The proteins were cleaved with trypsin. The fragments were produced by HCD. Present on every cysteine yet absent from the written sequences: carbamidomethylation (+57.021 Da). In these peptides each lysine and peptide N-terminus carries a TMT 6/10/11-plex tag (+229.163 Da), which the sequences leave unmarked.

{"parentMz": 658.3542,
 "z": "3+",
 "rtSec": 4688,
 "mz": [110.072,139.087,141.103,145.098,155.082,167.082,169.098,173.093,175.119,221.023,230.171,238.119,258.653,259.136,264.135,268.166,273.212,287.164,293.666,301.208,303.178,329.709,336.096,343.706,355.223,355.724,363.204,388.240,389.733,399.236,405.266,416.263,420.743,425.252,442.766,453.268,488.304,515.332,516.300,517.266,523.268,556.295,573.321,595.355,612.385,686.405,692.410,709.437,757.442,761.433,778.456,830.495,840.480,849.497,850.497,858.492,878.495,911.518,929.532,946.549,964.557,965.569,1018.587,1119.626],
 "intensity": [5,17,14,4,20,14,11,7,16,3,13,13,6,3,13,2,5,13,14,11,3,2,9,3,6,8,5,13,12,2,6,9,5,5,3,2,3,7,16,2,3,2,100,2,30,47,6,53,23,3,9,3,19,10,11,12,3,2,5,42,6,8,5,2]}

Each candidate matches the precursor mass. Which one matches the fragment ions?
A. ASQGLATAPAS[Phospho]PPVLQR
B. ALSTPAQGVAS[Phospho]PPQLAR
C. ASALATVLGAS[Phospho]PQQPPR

The peptide is ASQGLATAPAS[Phospho]PPVLQR (A).

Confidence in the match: very strong, 99%
Peak identities: b(4)+ = 573.321, y(6)+ = 709.437, b(5)+ = 686.405, y(9)-H3PO4+ = 946.549, y(5)+ = 612.385, b(6)+ = 757.442, int. AT-H2O = 155.082, b(7)-H2O+ = 840.480, b(3)+ = 516.300, y(1)+ = 175.119, int. AP-CO = 141.103, intact tag = 230.171, b(2)+ = 388.240, y(7)-H3PO4++ = 389.733, b(7)+ = 858.492, int. AP = 169.098, y(8)-H3PO4+ 13C = 850.497, b(1)+ = 301.208, y(8)-H3PO4+ = 849.497, y(3)+ = 416.263, int. PAS[Phospho] = 336.096, y(7)-H3PO4+ = 778.456, y(4)+ = 515.332, int. AT = 173.093, y(6)-NH3+ = 692.410, y(6)++ = 355.223, b(8)+ = 929.532, a(1)+ = 273.212, y(8)-H3PO4++ = 425.252, int. AT-CO = 145.098, y(2)+ = 303.178, a(3)+ = 488.304, a(7)+ = 830.495, y(3)-NH3+ = 399.236, y(5)-NH3+ = 595.355, b(8)-H2O+ = 911.518, b(4)-NH3+ = 556.295